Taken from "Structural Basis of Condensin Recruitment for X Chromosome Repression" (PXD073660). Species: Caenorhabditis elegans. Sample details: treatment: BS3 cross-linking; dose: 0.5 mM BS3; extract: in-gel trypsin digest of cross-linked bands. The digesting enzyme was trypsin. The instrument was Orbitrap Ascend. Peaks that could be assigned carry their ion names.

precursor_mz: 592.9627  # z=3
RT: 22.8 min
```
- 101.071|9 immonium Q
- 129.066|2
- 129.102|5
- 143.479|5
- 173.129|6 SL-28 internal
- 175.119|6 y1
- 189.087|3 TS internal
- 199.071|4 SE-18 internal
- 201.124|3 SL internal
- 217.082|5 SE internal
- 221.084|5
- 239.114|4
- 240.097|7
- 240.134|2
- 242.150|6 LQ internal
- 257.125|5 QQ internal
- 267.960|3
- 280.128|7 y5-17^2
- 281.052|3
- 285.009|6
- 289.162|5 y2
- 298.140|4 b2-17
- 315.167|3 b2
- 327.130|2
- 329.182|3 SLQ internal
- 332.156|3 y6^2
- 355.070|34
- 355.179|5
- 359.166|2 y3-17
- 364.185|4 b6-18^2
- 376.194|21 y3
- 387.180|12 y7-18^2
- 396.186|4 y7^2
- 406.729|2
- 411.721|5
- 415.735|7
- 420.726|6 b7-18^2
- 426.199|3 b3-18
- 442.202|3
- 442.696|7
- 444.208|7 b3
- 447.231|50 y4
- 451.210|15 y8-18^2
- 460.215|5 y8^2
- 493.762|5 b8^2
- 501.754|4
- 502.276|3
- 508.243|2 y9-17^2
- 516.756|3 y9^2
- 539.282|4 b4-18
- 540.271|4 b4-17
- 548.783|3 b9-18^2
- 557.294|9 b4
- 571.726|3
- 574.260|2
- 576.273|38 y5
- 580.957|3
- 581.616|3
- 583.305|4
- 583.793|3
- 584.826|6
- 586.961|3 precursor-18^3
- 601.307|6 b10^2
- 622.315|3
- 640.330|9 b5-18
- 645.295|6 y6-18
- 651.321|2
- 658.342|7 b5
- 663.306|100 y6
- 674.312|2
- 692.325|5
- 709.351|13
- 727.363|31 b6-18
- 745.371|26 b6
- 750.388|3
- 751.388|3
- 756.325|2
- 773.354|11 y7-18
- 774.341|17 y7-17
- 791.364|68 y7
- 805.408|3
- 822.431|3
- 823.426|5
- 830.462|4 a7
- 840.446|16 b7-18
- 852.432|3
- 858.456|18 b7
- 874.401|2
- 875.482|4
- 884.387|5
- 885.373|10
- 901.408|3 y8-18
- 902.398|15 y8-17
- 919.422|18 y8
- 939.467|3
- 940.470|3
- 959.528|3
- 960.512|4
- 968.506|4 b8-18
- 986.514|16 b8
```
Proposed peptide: EK(cam)ELTSLQQSEASNR (0.45) / E(cam)KELTSLQQSEASNR (0.15) / (cam)-EKELTSLQQSEASNR (0.10) / EKE(cam)LTSLQQSEASNR (0.05)
Observed mass: 1775.866 Da